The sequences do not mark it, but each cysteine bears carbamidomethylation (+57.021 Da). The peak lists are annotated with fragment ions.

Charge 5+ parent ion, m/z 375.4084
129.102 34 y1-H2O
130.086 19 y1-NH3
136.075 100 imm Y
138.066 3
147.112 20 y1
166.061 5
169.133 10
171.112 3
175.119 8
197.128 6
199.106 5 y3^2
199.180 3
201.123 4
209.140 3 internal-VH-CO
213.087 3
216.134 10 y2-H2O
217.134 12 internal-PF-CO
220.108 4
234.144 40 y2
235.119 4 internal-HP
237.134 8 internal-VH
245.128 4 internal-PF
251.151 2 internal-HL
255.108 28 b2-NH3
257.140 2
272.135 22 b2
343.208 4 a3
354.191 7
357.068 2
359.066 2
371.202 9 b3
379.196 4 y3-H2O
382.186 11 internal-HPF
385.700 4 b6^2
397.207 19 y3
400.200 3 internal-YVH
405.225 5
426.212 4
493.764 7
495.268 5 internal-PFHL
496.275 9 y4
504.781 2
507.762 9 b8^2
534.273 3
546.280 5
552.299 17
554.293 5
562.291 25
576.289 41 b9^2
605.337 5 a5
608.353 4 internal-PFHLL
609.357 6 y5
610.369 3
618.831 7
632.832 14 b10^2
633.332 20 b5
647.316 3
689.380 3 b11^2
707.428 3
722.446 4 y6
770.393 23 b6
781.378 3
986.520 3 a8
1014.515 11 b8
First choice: DRVYVHPFHLLVYSK [0.99]
Mods: none | Precursor error: +0.5 ppm | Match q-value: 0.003 | Peptide ends: one end was not made by the enzyme

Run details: Protein digestion was performed with trypsin.